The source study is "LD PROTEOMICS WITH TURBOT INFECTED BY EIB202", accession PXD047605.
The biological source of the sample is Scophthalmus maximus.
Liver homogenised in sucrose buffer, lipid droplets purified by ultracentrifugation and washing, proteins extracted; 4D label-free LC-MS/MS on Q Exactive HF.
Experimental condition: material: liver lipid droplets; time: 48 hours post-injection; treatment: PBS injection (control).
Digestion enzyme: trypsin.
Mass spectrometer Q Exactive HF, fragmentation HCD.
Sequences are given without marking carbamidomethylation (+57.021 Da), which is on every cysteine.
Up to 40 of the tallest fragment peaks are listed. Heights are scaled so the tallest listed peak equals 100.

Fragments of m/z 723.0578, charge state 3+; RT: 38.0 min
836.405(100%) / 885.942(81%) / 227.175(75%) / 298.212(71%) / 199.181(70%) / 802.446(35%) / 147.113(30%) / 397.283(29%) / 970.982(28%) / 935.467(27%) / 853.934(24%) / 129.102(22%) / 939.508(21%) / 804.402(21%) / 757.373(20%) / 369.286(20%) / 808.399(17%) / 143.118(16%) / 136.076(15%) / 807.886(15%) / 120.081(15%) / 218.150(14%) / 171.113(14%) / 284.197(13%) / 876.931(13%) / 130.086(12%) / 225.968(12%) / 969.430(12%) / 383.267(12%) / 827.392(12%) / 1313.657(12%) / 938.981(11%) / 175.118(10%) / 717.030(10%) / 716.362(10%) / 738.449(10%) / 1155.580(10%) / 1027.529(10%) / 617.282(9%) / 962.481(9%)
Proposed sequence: ILAVVGTAEASSEHPLGM[Oxidation]AVAK
Chance of being right: 0.90
Not ruled out: none in contention
PTMs: oxidation on M18; Share of listed intensity explained: 87%; Bond coverage: 13 of 21; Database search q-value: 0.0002; Residues whose order the peaks leave open: A8-E9, A10-S11, S12-E13, P15-V20
Ions assigned: y1 147.113; y2 218.150; y8 802.446; y9 939.508; y11 1155.580; y13 1313.657; y15(2+) 757.373; y16(2+) 807.886; y17(2+) 836.405; y18(2+) 885.942; y19(2+) 935.467; y20(2+) 970.982; y21(2+) 1027.529; b2 227.175; b3 298.212; b4 397.283; y1-18 129.102; y1-17 130.086; y8-64 738.449; y17-64(2+) 804.402; y17-18(2+) 827.392; y18-64(2+) 853.934; y18-18(2+) 876.931; y20-17(2+) 962.481; a2 199.181; a4 369.286; AV-28 internal 143.118; AV internal 171.113; LAV internal 284.197; LAVV internal 383.267